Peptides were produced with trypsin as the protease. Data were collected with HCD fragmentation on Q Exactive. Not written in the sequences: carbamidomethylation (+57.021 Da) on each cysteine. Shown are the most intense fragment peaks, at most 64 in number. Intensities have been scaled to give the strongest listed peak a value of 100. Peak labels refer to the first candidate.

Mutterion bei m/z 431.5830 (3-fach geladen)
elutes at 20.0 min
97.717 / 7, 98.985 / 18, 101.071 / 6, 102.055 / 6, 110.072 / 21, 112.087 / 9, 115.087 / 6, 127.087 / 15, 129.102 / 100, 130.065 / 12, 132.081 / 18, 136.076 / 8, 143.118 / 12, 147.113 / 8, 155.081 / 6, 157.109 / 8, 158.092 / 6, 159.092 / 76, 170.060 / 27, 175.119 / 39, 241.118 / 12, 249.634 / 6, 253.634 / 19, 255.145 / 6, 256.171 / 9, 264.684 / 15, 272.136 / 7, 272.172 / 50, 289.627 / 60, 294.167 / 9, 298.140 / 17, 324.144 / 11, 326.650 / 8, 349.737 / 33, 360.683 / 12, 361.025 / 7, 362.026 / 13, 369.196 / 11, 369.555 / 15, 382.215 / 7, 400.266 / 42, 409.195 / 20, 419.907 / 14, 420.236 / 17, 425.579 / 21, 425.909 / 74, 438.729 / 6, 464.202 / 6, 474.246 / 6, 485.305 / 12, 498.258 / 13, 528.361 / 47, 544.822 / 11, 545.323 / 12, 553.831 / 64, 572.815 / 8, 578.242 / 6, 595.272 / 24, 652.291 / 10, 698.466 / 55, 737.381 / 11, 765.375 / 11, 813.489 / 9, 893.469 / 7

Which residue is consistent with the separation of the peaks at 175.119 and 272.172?
The step is 97.053; proline (P) has residue mass 97.053 and matches it.

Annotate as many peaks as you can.
* 175.119 = y1 +R
* 272.172 = y2 +P
* 400.266 = y3 +K
* 528.361 = y4 +K
* 264.684 = y4^2
* 698.466 = y6 +GI
* 349.737 = y6^2
* 813.489 = y7 +N(+0.98)
* 485.305 = y8^2 +R
* 553.831 = y9^2 +H
* 369.555 = y9^3
* 324.144 = b2 +WH
* 595.272 = b4 +RN(+0.98)
* 298.140 = b4^2
* 652.291 = b5 +G
* 326.650 = b5^2
* 765.375 = b6 +I
* 893.469 = b7 +K
* 157.109 = y1-18
* 158.092 = y1-17
* 255.145 = y2-17
* 256.171 = y4-17^2
* 545.323 = y9-17^2
* 578.242 = b4-17
* 289.627 = b4-17^2
* 438.729 = b7-17^2
* 737.381 = a6
* 425.579 = parent-18^3
* 425.909 = parent-17^3
* 272.136 = internal-RN(+0.98)
* 294.167 = internal-HR
* 409.195 = internal-HRN(+0.98)
* 110.072 = H immonium
* 112.087 = R-17 immonium
* 159.092 = W immonium

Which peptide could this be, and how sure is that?
WHRN(+0.98)GIKKPR (98%)